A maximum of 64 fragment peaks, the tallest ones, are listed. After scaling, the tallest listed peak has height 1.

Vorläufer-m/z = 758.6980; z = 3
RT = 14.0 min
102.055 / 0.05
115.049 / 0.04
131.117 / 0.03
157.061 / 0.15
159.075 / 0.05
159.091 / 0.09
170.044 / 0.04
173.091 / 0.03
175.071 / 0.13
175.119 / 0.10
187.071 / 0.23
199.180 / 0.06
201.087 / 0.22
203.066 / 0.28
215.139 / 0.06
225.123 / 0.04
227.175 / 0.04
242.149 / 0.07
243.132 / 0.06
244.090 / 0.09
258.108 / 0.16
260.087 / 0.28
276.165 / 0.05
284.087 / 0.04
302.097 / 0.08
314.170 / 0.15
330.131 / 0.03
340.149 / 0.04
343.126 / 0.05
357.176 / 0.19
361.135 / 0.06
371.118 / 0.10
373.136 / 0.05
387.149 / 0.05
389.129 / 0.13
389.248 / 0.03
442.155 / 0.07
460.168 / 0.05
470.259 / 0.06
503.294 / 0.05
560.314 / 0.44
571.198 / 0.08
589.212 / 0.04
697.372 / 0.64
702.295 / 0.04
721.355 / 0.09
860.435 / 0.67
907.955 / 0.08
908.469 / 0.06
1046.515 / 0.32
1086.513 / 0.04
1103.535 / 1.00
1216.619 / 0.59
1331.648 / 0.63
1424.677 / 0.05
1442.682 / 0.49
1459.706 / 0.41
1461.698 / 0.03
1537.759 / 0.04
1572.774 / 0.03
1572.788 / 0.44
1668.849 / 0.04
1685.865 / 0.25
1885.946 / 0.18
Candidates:
1. SDGEAELLQDLGWYHGNLTR | near certain
Modified residues: none
Formula: C99H148N28O34
Theoretical neutral mass: 2273.0713 Da
Precursor mass error: +0.4 ppm
Explained intensity: 94%
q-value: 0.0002
Residues whose order the peaks leave open: S1-D2
Ions assigned: imm. E 102.055; internal-GE-CO 159.075; imm. W 159.091; internal-EA-CO 173.091; a2 175.071; y1 175.119; internal-GE 187.071; internal-LL-CO 199.180; internal-EA 201.087; b2 203.066; internal-LT 215.139; internal-EL-H2O 225.123; internal-LL 227.175; internal-LQ 242.149; internal-EL 243.132; internal-QD 244.090; internal-GEA 258.108; b3 260.087; y2 276.165; internal-DGE-H2O 284.087; internal-DGE 302.097; internal-AEL 314.170; internal-EAE 330.131; internal-LQD 357.176; a4 361.135; b4-H2O 371.118; internal-DGEA 373.136; internal-GEAE 387.149; b4 389.129; y3 389.248; b5-H2O 442.155; b5 460.168; internal-LLQD 470.259; y4 503.294; y5 560.314; b6-H2O 571.198; b6 589.212; y6 697.372; b7 702.295; y12-H2O++ 721.355; y7 860.435; y15++ 907.955; y8 1046.515; y9-NH3 1086.513; y9 1103.535; y10 1216.619; y11 1331.648; y12-NH3 1442.682; y12 1459.706; y13 1572.788; y14-NH3 1668.849; y14 1685.865; y16 1885.946

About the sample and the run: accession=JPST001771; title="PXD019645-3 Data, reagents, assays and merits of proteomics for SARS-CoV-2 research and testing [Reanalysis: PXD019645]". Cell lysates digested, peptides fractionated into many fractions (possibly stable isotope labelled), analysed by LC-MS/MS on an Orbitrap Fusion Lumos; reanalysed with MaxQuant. Conditions of this sample: material: cells. Digestion: trypsin. Instrument: Orbitrap Fusion Lumos.